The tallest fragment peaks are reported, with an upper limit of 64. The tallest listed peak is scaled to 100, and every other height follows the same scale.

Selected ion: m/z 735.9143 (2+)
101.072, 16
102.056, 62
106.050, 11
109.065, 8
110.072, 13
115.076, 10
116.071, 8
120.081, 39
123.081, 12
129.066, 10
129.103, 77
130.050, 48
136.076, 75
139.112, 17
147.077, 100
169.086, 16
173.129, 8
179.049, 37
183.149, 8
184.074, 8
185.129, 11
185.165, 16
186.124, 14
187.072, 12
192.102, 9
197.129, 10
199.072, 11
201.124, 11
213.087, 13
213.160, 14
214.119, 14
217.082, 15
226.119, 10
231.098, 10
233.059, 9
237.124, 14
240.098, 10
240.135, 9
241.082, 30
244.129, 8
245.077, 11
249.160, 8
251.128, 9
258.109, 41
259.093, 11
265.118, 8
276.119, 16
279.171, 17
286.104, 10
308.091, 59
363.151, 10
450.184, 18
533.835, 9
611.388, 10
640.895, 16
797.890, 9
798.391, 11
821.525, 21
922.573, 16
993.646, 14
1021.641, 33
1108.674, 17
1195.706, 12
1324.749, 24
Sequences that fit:
#1 IVLREPITVSSEQ: firm, 99%
Modifications: none
Chemical formula: C64H111N17O22
Calculated mass: 1469.8090 Da
Mass error: +3.5 ppm
Explained intensity: 41%
Protein match: Carbonic anhydrase 2 (Ca2, P00920)
Protein positions: 209-221
Assignments:
101.072, 16 <Imm-Q>
102.056, 62 <Imm-E>
106.050, 11 <?>
109.065, 8 <?>
110.072, 13 <?>
115.076, 10 <?>
116.071, 8 <?>
120.081, 39 <?>
123.081, 12 <?>
129.066, 10 <y1-18>
129.103, 77 <?>
130.050, 48 <y1-17>
136.076, 75 <?>
139.112, 17 <?>
147.077, 100 <y1>
169.086, 16 <?>
173.129, 8 <?>
179.049, 37 <?>
183.149, 8 <?>
184.074, 8 <?>
185.129, 11 <?>
185.165, 16 <a2>
186.124, 14 <?>
187.072, 12 <?>
192.102, 9 <?>
197.129, 10 <?>
199.072, 11 <?>
201.124, 11 <?>
213.087, 13 <?>
213.160, 14 <b2>
214.119, 14 <?>
217.082, 15 <?>
226.119, 10 <?>
231.098, 10 <?>
233.059, 9 <?>
237.124, 14 <?>
240.098, 10 <?>
240.135, 9 <?>
241.082, 30 <?>
244.129, 8 <?>
245.077, 11 <?>
249.160, 8 <?>
251.128, 9 <?>
258.109, 41 <y2-18>
259.093, 11 <y2-17>
265.118, 8 <?>
276.119, 16 <y2>
279.171, 17 <?>
286.104, 10 <?>
308.091, 59 <?>
363.151, 10 <y3>
450.184, 18 <y4>
533.835, 9 <?>
611.388, 10 <b5>
640.895, 16 <?>
797.890, 9 <?>
798.391, 11 <?>
821.525, 21 <b7>
922.573, 16 <b8>
993.646, 14 <a9>
1021.641, 33 <b9>
1108.674, 17 <b10>
1195.706, 12 <b11>
1324.749, 24 <b12>

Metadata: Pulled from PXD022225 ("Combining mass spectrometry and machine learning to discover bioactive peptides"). Organism of origin: Mus musculus. Note that the peptides were measured with no protease digestion. Which fragmentation method? HCD.